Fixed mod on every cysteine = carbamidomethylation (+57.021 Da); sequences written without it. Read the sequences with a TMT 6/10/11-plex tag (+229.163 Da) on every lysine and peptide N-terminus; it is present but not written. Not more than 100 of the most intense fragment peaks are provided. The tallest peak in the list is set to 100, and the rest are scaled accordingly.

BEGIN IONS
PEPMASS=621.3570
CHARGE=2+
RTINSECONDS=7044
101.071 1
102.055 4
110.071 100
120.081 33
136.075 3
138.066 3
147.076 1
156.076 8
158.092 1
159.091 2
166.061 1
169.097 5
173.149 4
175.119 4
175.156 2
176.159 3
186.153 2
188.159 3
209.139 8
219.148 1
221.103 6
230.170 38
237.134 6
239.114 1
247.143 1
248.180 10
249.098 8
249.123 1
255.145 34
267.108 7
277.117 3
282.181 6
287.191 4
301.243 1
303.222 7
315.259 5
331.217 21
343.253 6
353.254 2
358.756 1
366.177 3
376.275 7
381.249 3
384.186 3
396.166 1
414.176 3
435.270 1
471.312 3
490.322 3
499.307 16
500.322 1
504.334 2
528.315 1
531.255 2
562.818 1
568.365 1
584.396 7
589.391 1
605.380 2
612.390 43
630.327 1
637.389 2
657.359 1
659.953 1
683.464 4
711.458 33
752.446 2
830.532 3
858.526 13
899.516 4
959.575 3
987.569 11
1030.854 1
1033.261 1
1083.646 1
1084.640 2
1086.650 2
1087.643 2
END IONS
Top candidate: TPALVFEHV
ID confidence: 0.99
Formula: C56[13C]4H93N12[15N]O15; Calculated mass: 1240.7019 Da; Precursor mass error: -1.9 ppm; Matched intensity: 78%; Observed mass: 1240.699 Da; Peptide ends: one end was not made by the enzyme
Peaks accounted for: 255.145: y2, 384.186: y3, 531.255: y4, 630.327: y5, 331.217: b1, 499.307: b3, 612.390: b4, 711.458: b5, 858.526: b6, 987.569: b7, 562.818: b8(2+), 237.134: y2-H2O, 366.177: y3-H2O, 303.222: a1, 471.312: a3, 584.396: a4, 683.464: a5, 830.532: a6, 959.575: a7, 169.097: internal-PA, 219.148: internal-VF-CO, 239.114: internal-EH-CO, 247.143: internal-VF, 249.098: internal-EH-H2O, 249.123: internal-FE-CO, 267.108: internal-EH, 277.117: internal-FE, 282.181: internal-PAL, 381.249: internal-PALV, 396.166: internal-FEH-H2O, 414.176: internal-FEH, 528.315: internal-PALVF, 657.359: internal-PALVFE, 102.055: Imm-E, 110.071: Imm-H, 120.081: Imm-F, 230.170: whole tag

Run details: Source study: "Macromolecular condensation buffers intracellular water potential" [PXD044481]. Organism(s): Mus musculus. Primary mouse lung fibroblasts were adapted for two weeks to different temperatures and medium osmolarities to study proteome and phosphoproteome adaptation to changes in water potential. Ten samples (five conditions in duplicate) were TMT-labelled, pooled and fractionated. Sample conditions: material: primary lung fibroblasts; tmt channels: control, hypoosmotic, hyperosmotic, low temperature, high temperature (duplicates) mixed in one run. Proteolytic enzyme: trypsin. Acquisition details: instrument Q Exactive, fragmentation HCD.